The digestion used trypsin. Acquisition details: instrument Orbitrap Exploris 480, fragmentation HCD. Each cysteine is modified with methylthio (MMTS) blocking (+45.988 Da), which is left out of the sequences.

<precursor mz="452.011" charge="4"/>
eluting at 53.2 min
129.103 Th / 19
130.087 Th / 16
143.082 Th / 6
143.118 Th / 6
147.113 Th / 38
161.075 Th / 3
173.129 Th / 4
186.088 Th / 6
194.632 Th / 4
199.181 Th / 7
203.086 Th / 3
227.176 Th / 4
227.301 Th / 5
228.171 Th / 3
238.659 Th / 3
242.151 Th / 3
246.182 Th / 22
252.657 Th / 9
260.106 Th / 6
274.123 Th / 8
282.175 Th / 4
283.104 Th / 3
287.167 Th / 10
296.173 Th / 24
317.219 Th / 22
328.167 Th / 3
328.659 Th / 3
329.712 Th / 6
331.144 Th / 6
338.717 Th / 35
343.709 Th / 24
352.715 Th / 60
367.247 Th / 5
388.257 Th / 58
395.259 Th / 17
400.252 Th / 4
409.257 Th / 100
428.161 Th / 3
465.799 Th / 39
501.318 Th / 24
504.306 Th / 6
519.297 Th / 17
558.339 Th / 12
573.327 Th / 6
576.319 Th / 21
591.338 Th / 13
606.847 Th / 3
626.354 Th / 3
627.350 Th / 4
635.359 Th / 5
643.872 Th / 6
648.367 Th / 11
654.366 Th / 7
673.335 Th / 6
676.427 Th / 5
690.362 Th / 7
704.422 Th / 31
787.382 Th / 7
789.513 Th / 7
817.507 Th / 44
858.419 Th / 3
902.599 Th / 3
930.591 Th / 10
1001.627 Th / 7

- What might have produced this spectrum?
  RPIHSILIANNGMAAVK
Conf.: firm, 99%
Competing matches: none found

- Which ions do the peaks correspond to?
  129.103 [y1-H2O], 130.087 [y1-NH3], 143.082 [int AA], 147.113 [y1], 186.088 [int AN], 194.632 [y4²⁺], 199.181 [int IL-CO], 203.086 [int MA], 227.176 [int IL], 228.171 [y2-H2O], 242.151 [int AAV], 246.182 [y2], 252.657 [b4²⁺], 260.106 [int GMA], 274.123 [int MAA], 287.167 [b5-H2O²⁺], 296.173 [b5²⁺], 317.219 [y3], 331.144 [int GMAA], 343.709 [b6-H2O²⁺], 352.715 [b6²⁺], 367.247 [b3], 388.257 [y4], 400.252 [b7-H2O²⁺], 409.257 [b7²⁺], 465.799 [b8²⁺], 501.318 [b9²⁺], 504.306 [b4], 519.297 [y5], 558.339 [b10²⁺], 573.327 [b5-H2O], 576.319 [y6], 591.338 [b5], 606.847 [b11-NH3²⁺], 635.359 [b12-NH3²⁺], 643.872 [b12²⁺], 673.335 [y7-NH3], 676.427 [a6], 690.362 [y7], 704.422 [b6], 787.382 [y8-NH3], 789.513 [a7], 817.507 [b7], 858.419 [y9-NH3], 902.599 [a8], 930.591 [b8], 1001.627 [b9]

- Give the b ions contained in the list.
  b3, b4, b5, b6, b7, b8, b9, b10 and b12.

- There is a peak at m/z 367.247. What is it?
  m/z 367.247 represents b3, namely the first 3 residues (RPI), charge 1+.